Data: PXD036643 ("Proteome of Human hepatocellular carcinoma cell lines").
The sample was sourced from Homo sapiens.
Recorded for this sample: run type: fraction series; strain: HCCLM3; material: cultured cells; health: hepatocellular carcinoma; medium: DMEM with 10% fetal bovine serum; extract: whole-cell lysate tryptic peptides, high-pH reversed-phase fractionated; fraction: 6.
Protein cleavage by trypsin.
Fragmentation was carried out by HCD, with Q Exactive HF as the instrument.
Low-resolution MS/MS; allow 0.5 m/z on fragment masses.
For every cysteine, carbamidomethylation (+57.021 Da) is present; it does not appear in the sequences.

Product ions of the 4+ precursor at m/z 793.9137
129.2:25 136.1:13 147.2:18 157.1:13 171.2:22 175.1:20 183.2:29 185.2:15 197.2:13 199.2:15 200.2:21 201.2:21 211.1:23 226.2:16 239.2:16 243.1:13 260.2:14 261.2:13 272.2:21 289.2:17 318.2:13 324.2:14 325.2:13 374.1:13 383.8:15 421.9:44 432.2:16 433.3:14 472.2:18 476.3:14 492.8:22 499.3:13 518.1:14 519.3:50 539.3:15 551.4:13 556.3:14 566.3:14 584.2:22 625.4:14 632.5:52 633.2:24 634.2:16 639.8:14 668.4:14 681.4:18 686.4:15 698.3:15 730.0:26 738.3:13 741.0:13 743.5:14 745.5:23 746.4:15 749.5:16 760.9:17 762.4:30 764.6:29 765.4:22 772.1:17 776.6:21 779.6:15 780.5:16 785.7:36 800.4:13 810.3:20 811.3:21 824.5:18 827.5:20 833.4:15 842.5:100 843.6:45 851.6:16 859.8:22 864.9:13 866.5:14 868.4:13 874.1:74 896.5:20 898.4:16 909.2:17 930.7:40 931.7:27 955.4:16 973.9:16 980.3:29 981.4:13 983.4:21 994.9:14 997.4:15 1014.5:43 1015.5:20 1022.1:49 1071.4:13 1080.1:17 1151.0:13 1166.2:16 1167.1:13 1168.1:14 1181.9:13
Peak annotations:
175.1 → y1
432.2 → y4
519.3 → y5
745.5 → y7
842.5 → y8
421.9 → y8(2+)
1014.5 → y10
374.1 → b3
584.2 → b5
681.4 → b6
896.5 → b9
983.4 → b10
639.8 → b13(2+)
741.0 → b15(2+)
874.1 → b17(2+)
930.7 → b18(2+)
1080.1 → b21(2+)
1166.2 → b23(2+)
157.1 → y1-H2O
566.3 → b5-H2O
556.3 → a5
868.4 → a9
955.4 → a10
632.5 → y6 or y18(3+)
843.6 → y8+i
1015.5 → y10+i
Candidate peptides:
- GCRPLPSAGSPTPTTHEIVTVGDPLLSSGLR (confidence 99%)
Elemental formula: C136H226N40O45S
Calculated mass: 3171.6346 Da
Precursor error: -2.8 ppm
Backbone bonds with an ion: 15 of 30
Organism: Homo sapiens
Order not fixed by the main ion series: G1-R3, P4-L5, S7-G9, P11-P13, H16-E17, V19-V21, G22-D23, S28-L30